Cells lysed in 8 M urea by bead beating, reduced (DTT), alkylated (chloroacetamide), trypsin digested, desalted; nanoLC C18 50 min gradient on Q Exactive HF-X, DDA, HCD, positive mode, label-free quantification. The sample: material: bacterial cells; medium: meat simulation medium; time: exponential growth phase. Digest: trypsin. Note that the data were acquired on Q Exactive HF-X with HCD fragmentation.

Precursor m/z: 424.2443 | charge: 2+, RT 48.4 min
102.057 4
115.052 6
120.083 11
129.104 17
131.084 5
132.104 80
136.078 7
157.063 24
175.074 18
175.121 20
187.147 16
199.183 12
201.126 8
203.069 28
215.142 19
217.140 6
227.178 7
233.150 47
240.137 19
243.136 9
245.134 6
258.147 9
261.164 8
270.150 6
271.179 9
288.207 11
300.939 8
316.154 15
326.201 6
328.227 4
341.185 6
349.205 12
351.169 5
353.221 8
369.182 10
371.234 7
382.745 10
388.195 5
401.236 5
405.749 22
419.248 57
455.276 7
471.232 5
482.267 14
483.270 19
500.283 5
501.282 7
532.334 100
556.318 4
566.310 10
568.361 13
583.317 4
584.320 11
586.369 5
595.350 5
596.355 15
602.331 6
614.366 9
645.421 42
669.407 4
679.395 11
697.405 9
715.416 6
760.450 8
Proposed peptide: SDILMLR
Confidence: firm, 99%
PTMs: none
Chemical formula: C36H66N10O11S
Calculated mass: 846.4633 Da
Error: +12.6 ppm
Explained intensity: 34%
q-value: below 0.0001
Labelled peaks: [(175.121, "y1"), (288.207, "y2"), (419.248, "y3"), (532.334, "y4"), (645.421, "y5"), (760.450, "y6"), (203.069, "b2"), (316.154, "b3"), (271.179, "y2-NH3"), (401.236, "y3-H2O"), (175.074, "a2")]